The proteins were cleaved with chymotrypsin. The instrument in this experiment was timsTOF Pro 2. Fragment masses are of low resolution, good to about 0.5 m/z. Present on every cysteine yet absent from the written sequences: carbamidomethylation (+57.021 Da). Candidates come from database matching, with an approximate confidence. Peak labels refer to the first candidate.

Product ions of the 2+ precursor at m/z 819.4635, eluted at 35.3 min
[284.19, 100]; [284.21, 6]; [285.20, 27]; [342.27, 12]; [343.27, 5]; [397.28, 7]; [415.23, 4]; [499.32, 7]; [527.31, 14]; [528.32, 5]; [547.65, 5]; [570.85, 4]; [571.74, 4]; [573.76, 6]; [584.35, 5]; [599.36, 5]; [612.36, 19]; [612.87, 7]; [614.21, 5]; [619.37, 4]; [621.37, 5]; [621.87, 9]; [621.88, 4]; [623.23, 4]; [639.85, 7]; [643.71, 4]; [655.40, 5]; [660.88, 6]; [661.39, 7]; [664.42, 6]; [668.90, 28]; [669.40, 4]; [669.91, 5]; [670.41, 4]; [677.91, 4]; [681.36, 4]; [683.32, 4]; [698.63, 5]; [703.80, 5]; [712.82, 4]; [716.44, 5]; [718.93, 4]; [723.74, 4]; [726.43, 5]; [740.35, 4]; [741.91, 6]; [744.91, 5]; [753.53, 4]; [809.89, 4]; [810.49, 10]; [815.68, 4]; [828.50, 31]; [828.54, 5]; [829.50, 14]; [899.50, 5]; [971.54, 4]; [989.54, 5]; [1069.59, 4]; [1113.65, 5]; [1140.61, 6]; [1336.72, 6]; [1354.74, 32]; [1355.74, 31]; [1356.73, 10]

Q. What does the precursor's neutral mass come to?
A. Subtract 1.00728 from the m/z and multiply the result by 2: 1636.912 Da.

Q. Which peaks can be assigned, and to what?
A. {"y3": 284.19, "a5": 499.32, "b5": 527.31, "b5 iso1": 528.32, "parent-H2O^2": 810.49, "b8": 899.50, "b10": 1069.59, "b11": 1140.61, "b13-H2O": 1336.72, "b13": 1354.74, "b13 iso1": 1355.74}

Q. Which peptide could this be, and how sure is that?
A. {"LGDQIPKFAVATLPPA": "99%"}

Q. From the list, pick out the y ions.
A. y3.

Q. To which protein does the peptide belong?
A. Proteasome subunit beta type-6 (PSMB6, P28072), residues 224 to 239.